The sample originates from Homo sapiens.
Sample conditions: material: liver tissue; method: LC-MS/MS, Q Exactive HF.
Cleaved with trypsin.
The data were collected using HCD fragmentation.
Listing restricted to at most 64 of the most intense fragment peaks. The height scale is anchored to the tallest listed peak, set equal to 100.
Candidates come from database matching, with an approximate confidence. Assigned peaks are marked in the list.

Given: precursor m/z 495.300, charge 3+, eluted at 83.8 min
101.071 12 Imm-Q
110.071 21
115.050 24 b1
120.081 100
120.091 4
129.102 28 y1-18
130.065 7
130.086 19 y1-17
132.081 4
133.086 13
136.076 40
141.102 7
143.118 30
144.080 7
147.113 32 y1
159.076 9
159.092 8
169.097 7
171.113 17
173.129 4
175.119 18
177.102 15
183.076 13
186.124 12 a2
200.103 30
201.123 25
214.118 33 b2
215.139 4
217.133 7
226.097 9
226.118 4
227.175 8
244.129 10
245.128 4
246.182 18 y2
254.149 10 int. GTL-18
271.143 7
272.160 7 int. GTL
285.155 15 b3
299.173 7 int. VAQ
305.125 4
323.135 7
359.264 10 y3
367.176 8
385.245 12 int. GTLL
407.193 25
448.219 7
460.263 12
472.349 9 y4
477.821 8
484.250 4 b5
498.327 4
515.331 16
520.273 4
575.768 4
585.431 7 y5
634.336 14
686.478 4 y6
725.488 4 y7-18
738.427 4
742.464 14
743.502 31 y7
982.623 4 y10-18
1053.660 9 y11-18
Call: [Carbamyl]-AVAQAGTVGTLLIVK, 0.99
Modifications: carbamylation on the N-terminus; Share of listed intensity explained: 36%; Bond coverage: 11 of 14; Species: Homo sapiens; Residues the ladder does not order: Q4-A5, G6-V8